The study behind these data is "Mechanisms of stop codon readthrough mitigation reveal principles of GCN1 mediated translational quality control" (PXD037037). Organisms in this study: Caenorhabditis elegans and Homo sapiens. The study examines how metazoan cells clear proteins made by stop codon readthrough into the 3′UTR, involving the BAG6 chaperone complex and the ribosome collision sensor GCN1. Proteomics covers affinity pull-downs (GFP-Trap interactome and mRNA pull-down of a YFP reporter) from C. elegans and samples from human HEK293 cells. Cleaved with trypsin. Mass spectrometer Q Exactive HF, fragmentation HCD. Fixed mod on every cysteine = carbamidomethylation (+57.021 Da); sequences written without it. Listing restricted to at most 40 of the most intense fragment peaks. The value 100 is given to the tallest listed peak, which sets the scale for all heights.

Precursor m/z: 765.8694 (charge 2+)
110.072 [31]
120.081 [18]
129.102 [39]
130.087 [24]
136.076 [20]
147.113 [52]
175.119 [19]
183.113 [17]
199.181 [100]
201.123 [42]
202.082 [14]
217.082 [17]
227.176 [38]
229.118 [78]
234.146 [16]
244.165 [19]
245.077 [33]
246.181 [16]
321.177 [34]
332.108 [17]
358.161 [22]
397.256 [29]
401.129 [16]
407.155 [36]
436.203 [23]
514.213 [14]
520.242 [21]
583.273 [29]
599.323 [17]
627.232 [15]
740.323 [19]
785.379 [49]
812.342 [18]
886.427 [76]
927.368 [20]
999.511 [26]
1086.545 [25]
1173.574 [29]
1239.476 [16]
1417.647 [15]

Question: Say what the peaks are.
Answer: 110.072 imm H | 129.102 y1-H2O | 130.087 y1-NH3 | 147.113 y1 | 201.123 a2 | 217.082 int(ES) | 229.118 b2 | 245.077 int(DE) | 332.108 int(DES) | 358.161 b3 | 397.256 y3 | 514.213 b5-H2O | 785.379 y7 | 886.427 y8 | 999.511 y9 | 1086.545 y10 | 1173.574 y11 | 1417.647 y13

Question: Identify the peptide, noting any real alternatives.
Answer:
1. IDESSLTGESDHIK (very high)
Likely co-fragmented peptide: LLNDM(ox)DNDFDSSK [z=2] - 227.176 b2 | 234.146 y2 | 321.177 y3 | 436.203 y4 | 583.273 y5 | 812.342 y7 | 927.368 y8